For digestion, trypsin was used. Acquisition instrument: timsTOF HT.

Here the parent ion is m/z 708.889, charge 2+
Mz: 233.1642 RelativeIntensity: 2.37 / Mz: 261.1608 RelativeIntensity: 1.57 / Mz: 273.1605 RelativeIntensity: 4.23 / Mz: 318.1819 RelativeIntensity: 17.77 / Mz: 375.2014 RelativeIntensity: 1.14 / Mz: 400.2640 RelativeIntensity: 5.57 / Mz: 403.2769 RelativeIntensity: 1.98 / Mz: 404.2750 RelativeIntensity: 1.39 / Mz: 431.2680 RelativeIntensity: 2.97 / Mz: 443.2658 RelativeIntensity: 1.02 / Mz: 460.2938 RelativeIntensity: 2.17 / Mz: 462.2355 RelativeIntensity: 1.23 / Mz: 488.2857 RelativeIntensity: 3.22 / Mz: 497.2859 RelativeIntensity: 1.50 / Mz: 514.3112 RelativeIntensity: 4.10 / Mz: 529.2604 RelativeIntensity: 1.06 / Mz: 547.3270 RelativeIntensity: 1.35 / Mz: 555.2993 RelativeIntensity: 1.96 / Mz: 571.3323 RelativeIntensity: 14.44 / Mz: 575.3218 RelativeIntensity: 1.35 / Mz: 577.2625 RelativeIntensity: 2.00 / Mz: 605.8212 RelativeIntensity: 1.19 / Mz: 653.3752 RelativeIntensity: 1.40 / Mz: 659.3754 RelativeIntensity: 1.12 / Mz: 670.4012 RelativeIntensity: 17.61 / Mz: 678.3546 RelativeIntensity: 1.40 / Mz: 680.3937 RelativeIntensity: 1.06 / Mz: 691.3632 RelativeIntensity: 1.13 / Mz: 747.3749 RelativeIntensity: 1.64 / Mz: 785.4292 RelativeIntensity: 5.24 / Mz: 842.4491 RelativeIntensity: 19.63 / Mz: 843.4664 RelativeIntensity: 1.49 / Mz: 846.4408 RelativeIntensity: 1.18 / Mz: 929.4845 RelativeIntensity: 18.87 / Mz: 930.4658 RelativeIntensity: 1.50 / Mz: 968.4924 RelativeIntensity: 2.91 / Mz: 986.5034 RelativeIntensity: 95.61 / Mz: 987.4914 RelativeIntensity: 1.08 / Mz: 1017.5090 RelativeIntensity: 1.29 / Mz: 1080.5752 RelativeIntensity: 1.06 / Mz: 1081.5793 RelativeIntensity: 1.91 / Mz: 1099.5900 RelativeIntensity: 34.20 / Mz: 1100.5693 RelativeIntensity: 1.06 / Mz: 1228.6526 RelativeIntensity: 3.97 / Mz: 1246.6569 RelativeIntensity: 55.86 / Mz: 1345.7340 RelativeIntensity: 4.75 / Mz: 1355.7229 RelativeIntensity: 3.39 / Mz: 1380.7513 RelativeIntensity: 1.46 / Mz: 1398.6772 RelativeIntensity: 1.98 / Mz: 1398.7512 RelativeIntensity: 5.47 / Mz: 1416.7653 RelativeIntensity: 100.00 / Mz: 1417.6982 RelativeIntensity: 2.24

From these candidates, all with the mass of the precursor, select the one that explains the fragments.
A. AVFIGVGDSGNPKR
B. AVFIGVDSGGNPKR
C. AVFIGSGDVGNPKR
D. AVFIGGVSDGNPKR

The answer is AVFIGSGDVGNPKR, option C. Matched b and y ions per candidate: 13 for A, 13 for B, 18 for C and 13 for D.

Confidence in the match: 99%
Explained peaks: y3 = 400.26, y4 = 514.31, y5 = 571.33, y6 = 670.40, y7 = 785.43, y8 = 842.45, y9 = 929.48, y10 = 986.50, y11 = 1099.59, y12 = 1246.66, y13 = 1345.73, b3 = 318.18, b4 = 431.27, b5 = 488.29, b6 = 575.32, b8 = 747.37, b9 = 846.44, b11 = 1017.51, y4-NH3 = 497.29, y6-NH3 = 653.38, y10-H2O = 968.49, y11-H2O = 1081.58, y12-H2O = 1228.65, a5 = 460.29, a6 = 547.33, precursor = 1416.77, int(FI-CO) = 233.16, int(FI) = 261.16